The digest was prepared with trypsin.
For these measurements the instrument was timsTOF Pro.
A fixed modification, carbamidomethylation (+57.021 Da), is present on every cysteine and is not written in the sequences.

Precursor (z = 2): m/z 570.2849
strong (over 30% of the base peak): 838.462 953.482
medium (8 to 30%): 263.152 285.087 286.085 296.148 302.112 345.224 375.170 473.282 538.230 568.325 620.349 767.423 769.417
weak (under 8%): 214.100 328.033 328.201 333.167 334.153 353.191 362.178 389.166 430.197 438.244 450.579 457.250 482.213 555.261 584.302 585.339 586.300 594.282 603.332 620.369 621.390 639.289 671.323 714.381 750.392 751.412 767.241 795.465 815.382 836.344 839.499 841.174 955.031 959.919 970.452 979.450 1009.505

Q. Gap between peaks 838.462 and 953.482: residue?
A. Observed difference: 115.020. Matching residue: aspartate (D). Residue mass: 115.027.

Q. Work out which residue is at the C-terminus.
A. It is arginine (R).

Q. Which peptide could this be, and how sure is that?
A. WDAFFQGLR
Est. probability: 99%

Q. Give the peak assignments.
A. 345.224 = y3; 473.282 = y4; 620.349 = y5; 767.423 = y6; 838.462 = y7; 953.482 = y8; 302.112 = b2; 328.201 = y3-NH3; 603.332 = y5-NH3; 750.392 = y6-NH3

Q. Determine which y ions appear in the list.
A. y3, y4, y5, y6, y7 and y8.

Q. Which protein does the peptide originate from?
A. Protein LEG1 homolog (LOC116066504, A0A8C9WWS1, Sander lucioperca), residues 183 to 191.